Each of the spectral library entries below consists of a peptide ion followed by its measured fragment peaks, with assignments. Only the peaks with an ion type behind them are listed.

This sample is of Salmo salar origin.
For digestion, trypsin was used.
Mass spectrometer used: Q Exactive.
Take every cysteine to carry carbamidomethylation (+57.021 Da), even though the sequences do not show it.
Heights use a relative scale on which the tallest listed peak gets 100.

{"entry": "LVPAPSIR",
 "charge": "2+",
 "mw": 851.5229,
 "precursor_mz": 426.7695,
 "peaks": [[169.097, 21, "int PA"], [175.119, 39, "y1"], [185.165, 35, "a2"], [236.647, 19, "y4(2+)"], [320.693, 9, "y6(2+)"], [375.235, 35, "y3"], [455.264, 11, "y4-NH3"], [472.288, 100, "y4"], [543.326, 24, "y5"], [640.378, 85, "y6"]]}
Confidence: 99%

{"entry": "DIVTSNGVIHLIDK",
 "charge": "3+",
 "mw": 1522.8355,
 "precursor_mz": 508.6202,
 "peaks": [[201.123, 100, "a2"], [229.118, 22, "b2"], [262.140, 12, "y2"], [364.233, 7, "int IHL"], [375.223, 3, "y3"], [488.317, 18, "y4"], [625.363, 13, "y5"], [738.452, 10, "y6"], [894.549, 3, "y8"], [1008.582, 3, "y9"], [1095.620, 3, "y10"]]}
Confidence: 99%

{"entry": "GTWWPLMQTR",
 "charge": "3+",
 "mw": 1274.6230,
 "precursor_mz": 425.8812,
 "peaks": [[159.091, 81, "imm. W"], [175.119, 33, "y1"], [183.149, 16, "int PL-CO"], [211.144, 14, "int PL"], [259.139, 6, "y2-NH3"], [276.166, 20, "y2"], [288.135, 4, "int TW"], [327.141, 22, "b3-H2O"], [373.203, 6, "y6(2+)"], [386.213, 7, "y3-H2O"], [387.197, 17, "y3-NH3"], [404.223, 58, "y3"], [518.233, 6, "y4-NH3"], [535.264, 100, "y4"], [648.350, 29, "y5"], [728.367, 4, "y6-NH3"], [745.402, 55, "y6"]]}
Confidence: 99%